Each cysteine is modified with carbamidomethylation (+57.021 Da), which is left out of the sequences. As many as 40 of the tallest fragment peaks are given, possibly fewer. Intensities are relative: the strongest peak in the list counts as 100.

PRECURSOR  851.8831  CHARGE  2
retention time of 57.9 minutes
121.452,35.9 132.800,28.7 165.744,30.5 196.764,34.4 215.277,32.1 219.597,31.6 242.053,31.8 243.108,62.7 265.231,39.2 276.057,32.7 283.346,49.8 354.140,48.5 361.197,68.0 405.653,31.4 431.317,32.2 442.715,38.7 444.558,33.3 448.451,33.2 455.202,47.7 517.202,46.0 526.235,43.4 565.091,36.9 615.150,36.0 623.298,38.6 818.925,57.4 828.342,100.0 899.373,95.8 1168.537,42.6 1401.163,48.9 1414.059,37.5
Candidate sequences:
* EGGQYGLVAACAAGGQGH, fairly confident, 90%
Modified residues: only the fixed ones
Monoisotopic mass: 1701.7529 Da
Precursor error: -0.7 ppm
Share of listed intensity explained: 37%
Cleavages seen: 5 of 17
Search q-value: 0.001
Protein: Trifunctional enzyme subunit beta, mitochondrial (hadhb, A0A8C4DLP6)
Position in protein: 451-468
Taxon: Dicentrarchus labrax
Cleavage: one end was not made by the enzyme
Residues whose order the peaks leave open: E1-Y5, G6-V8, A10-A12, G14-H18
Ion assignments:
121.452,35.9 [none] 132.800,28.7 [none] 165.744,30.5 [none] 196.764,34.4 [none] 215.277,32.1 [none] 219.597,31.6 [none] 242.053,31.8 [none] 243.108,62.7 [internal GGQ] 265.231,39.2 [none] 276.057,32.7 [none] 283.346,49.8 [none] 354.140,48.5 [b4-H2O] 361.197,68.0 [none] 405.653,31.4 [none] 431.317,32.2 [none] 442.715,38.7 [none] 444.558,33.3 [none] 448.451,33.2 [none] 455.202,47.7 [y5] 517.202,46.0 [b5-H2O] 526.235,43.4 [y6] 565.091,36.9 [none] 615.150,36.0 [none] 623.298,38.6 [none] 818.925,57.4 [none] 828.342,100.0 [y9] 899.373,95.8 [y10] 1168.537,42.6 [y13] 1401.163,48.9 [none] 1414.059,37.5 [none]

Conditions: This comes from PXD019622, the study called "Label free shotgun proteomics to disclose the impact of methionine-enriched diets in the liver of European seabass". The sample comes from Dicentrarchus labrax. Conditions of this sample: material: liver; time: 85 days of feeding. Protein digestion was performed with trypsin. Measured on Q Exactive.